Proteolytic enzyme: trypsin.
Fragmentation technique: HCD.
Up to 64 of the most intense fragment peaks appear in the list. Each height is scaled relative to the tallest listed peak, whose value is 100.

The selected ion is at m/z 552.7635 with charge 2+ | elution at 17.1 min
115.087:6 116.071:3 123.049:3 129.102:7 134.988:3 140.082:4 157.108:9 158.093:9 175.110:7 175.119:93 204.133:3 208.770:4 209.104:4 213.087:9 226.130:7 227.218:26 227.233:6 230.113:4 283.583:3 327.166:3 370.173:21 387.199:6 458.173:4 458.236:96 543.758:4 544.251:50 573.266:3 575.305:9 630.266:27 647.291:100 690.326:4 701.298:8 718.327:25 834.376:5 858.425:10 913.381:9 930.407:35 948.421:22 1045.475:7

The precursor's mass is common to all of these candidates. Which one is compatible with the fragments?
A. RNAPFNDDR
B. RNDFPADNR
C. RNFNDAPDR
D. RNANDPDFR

C. Ion types: b and y; matched: 4 for A, 4 for B, 9 for C and 4 for D.

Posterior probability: 99%
Interpreted peaks: y1 at 175.12; y3 at 387.20; y4 at 458.24; y5 at 573.27; y7 at 834.38; y8 at 948.42; b5 at 647.29; b6 at 718.33; b8 at 930.41; y1-H2O at 157.11; y1-NH3 at 158.09; y3-NH3 at 370.17; b5-NH3 at 630.27; b6-NH3 at 701.30; b8-NH3 at 913.38; precursor-H2O^2 at 543.76; precursor-NH3^2 at 544.25; int. PD at 213.09